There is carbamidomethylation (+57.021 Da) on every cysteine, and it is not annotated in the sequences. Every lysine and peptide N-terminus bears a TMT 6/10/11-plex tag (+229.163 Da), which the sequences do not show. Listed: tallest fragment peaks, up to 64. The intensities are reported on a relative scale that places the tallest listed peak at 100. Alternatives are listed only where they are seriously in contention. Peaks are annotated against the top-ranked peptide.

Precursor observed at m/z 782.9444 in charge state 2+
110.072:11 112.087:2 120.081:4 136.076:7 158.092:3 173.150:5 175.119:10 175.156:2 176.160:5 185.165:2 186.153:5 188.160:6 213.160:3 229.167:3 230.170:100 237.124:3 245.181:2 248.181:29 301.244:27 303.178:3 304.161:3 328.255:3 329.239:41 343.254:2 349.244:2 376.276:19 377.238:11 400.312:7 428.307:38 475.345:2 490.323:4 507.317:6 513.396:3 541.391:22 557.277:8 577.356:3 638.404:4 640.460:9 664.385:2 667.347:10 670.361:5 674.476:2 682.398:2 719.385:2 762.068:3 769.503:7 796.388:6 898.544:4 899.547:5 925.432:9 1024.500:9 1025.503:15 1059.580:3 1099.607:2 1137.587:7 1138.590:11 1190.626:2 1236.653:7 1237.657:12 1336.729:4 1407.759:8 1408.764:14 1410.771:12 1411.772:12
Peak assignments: 376.276 [y1 +K] | 507.317 [y2 +M] | 667.347 [y3 +C] | 796.388 [y4 +E] | 925.432 [y5 +E] | 1024.500 [y6 +V] | 1137.587 [y7 +I] | 1236.653 [y8 +V] | 329.239 [b1 +V] | 428.307 [b2 +V] | 541.391 [b3 +I] | 640.460 [b4 +V] | 769.503 [b5 +E] | 898.544 [b6 +E] | 301.244 [a1] | 400.312 [a2] | 513.396 [a3] | 230.170 [tag ion]
Candidates, best first:
* VVIVEECMK [0.99]
Chemical formula: C63[13C]8H123N13[15N]2O19S2
Error: -1.8 ppm
Residues whose order the peaks leave open: none

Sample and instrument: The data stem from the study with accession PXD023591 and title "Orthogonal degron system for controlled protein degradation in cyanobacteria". The specimen is from Synechococcus elongatus PCC 7942 = FACHB-805. The study installs and optimizes an orthogonal degron system for inducible, controlled protein degradation in the cyanobacterium Synechococcus elongatus PCC 7942. Proteome-wide effects were assessed by TMT-labelled quantitative proteomics comparing uninduced cultures with cultures induced for 2 h and 4 h, three replicates each, all multiplexed in one run. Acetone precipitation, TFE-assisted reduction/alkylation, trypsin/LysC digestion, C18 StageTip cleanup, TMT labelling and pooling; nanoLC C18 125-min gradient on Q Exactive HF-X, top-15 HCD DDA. Sample details: strain: PCC 7942; method: TMT labelling, nanoLC-MS/MS Q Exactive HF-X, HCD DDA; mixed conditions: uninduced, 2 h induced, 4 h induced degron system (3 replicates each). Proteins were cut into peptides with trypsin.